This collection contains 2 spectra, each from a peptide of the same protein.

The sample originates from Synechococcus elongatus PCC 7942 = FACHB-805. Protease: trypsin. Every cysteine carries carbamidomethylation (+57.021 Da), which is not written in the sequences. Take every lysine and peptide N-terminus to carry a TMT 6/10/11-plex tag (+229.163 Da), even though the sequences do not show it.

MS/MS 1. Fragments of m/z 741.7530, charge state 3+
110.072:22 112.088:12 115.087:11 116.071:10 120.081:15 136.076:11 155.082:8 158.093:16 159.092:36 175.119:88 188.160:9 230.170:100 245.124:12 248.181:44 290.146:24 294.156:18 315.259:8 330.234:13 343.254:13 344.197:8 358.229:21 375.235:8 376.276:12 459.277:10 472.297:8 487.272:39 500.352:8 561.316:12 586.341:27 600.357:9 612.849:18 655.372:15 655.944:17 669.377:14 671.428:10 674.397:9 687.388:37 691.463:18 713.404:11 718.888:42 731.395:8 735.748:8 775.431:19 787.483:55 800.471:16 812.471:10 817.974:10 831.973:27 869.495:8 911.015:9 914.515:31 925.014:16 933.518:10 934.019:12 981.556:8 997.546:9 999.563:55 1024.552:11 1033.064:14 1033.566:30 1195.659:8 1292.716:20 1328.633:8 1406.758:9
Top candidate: QEVTINPGRPDLIWLSR (almost certain)
Fragment matches: imm. R-NH3 112.088; int(PG) 155.082; y1-NH3 158.093; imm. W 159.092; y1 175.119; intact tag 230.170; y2-NH3 245.124; a1 330.234; b1 358.229; y3 375.235; a2 459.277; b2 487.272; y4 561.316; b3 586.341; b9^2 612.849; y11^2 655.372; b4-H2O 669.377; y5 674.397; b4 687.388; b11^2 718.888; precursor-H2O^3 735.748; b12^2 775.431; y6 787.483; b5 800.471; b13^2 831.973; b6 914.515; b14^2 925.014; y16^2 933.518; y16^2 13C 934.019; b15^2 981.556; y8 999.563; y10-NH3 1195.659; y11-NH3 1292.716; y12-NH3 1406.758

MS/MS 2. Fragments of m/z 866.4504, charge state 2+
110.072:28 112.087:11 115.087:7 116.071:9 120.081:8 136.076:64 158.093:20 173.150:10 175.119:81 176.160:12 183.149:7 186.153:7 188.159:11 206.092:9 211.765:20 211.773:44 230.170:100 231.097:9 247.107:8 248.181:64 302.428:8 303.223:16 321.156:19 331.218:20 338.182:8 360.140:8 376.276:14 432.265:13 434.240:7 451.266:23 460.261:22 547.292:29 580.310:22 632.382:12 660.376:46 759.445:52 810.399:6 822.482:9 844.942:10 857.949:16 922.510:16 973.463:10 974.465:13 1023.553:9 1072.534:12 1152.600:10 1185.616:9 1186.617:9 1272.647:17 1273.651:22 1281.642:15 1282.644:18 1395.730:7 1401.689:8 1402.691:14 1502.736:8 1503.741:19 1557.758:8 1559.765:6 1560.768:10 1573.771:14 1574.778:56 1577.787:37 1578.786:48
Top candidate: TESLVYTEELYR (almost certain)
Fragment matches: imm. R-NH3 112.087; imm. Y 136.076; y1-NH3 158.093; y1 175.119; intact tag 230.170; int(TE) 231.097; a1 303.223; y2-NH3 321.156; b1 331.218; y2 338.182; int(TEE) 360.140; a2 432.265; y3-NH3 434.240; y3 451.266; b2 460.261; b3 547.292; y4 580.310; a4 632.382; b4 660.376; b5 759.445; y6 810.399; precursor-NH3^2 857.949; b6 922.510; y7 973.463; b7 1023.553; y8 1072.534; b8 1152.600; y9 1185.616; y9 13C 1186.617; y10 1272.647; y10 13C 1273.651; b9 1281.642; b9 13C 1282.644; y11 1401.689; y11 13C 1402.691

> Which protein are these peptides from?
Transcriptional regulator, XRE family (Synpcc7942_1056, Q31PD3).

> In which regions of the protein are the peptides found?
TESLVYTEELYR (2-13), QEVTINPGRPDLIWLSR (208-224).

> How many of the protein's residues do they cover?
11%, that is 29 of 260 residues.